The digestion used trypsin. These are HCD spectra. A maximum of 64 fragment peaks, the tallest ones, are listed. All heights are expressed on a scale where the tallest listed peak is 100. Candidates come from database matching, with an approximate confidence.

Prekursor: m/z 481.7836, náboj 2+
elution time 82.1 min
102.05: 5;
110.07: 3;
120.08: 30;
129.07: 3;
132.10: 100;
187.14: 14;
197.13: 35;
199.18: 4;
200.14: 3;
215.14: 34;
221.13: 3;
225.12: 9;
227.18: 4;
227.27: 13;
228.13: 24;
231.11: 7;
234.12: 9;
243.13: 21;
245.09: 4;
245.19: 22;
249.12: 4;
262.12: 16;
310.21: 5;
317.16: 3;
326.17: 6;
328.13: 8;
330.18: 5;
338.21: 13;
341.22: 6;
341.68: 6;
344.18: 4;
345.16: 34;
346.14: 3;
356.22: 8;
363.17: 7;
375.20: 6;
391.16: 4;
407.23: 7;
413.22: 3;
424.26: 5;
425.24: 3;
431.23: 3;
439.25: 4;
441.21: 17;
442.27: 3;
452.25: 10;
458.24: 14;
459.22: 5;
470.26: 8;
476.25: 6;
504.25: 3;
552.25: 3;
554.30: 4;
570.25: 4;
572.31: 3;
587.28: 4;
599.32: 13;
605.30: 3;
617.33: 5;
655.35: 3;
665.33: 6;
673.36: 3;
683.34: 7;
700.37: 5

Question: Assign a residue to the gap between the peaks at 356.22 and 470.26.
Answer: It works out to 114.04, which fits asparagine (N) (residue mass 114.04).

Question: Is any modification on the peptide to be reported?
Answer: No.

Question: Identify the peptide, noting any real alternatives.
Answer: ELLNFTLL
Confidence: secure

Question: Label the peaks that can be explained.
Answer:
mz,ion
132.10,y_1
245.19,y_2
243.13,b_2
356.22,b_3
470.26,b_4
617.33,b_5
227.18,y_2-H2O
225.12,b_2-H2O
338.21,b_3-H2O
452.25,b_4-H2O
599.32,b_5-H2O
700.37,b_6-H2O
102.05,a_1
215.14,a_2
442.27,a_4
200.14,int(LN-CO)
221.13,int(FT-CO)
228.13,int(LN)
231.11,int(FT-H2O)
234.12,int(NF-CO)
249.12,int(FT)
262.12,int(NF)
341.22,int(LLN)
345.16,int(NFT-H2O)
363.17,int(NFT)
375.20,int(LNF)
476.25,int(LNFT)
120.08,immonium F

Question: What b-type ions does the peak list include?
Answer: b2, b3, b4 and b5.

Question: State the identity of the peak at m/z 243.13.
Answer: m/z 243.13 is due to b_2, that is, the first 2 residues (EL), charge 1+.

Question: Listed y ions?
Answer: y1 and y2.

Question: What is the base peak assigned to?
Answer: The peak at m/z 132.10 comes from y_1, that is, the last residue (L), charge 1+.